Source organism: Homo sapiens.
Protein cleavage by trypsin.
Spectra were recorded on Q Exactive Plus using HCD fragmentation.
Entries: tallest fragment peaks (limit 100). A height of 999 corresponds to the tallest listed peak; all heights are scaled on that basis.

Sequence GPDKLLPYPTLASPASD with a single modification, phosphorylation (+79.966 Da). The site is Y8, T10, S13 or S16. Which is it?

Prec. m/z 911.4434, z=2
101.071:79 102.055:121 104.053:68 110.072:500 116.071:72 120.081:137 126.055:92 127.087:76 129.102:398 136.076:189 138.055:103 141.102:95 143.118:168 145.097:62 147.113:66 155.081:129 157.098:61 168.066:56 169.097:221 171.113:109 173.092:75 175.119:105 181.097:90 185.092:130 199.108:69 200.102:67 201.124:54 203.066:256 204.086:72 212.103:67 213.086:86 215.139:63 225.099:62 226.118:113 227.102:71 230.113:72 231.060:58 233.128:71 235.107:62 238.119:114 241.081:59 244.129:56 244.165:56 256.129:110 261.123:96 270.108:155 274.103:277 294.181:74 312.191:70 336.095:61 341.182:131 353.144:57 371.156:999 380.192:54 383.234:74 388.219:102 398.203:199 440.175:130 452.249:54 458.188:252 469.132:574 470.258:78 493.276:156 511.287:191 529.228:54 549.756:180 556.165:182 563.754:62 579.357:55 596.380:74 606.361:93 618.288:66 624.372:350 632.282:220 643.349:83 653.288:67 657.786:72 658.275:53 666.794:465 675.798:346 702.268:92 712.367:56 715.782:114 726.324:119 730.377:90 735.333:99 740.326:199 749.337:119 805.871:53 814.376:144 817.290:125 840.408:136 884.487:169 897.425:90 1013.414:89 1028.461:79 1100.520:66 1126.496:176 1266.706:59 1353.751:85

The peptide is GPDKLLPYPTLASPAS(ph)D, with the modification on S16. The observation of y4 at 469.132 and b13 at 1353.751 is consistent with S16 and inconsistent with S13. Modification at S16 explains y4 at 469.132, y5 at 556.165 and b13 at 1353.751; modification at T10 does not. Fits S16, not Y8: y4 at 469.132, y5 at 556.165 and b8 at 884.487.

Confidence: fairly confident, 90%
Annotation: 371.156 y4-H3PO4, 469.132 y4, 624.372 b6, 274.103 y3-H3PO4, 203.066 y2-H3PO4, 458.188 y5-H3PO4, 398.203 b4, 511.287 b5, 136.076 immonium Y, 556.165 y5, 884.487 b8, 493.276 b5-H2O, 270.108 b3, 840.408 y9-H3PO4, 341.182 internal PDK, 155.081 b2, 238.119 internal ASP-H2O, 256.129 internal ASP, 606.361 b6-H2O, 1353.751 b13, 643.349 internal PYPTLA, 470.258 internal PTLAS, 127.087 a2, 596.380 a6, 294.181 internal PTL-H2O, 312.191 internal PTL, 1100.520 y11-H3PO4, 336.095 internal PAS(ph), 1266.706 b12, 380.192 b4-H2O, 529.228 y6-H3PO4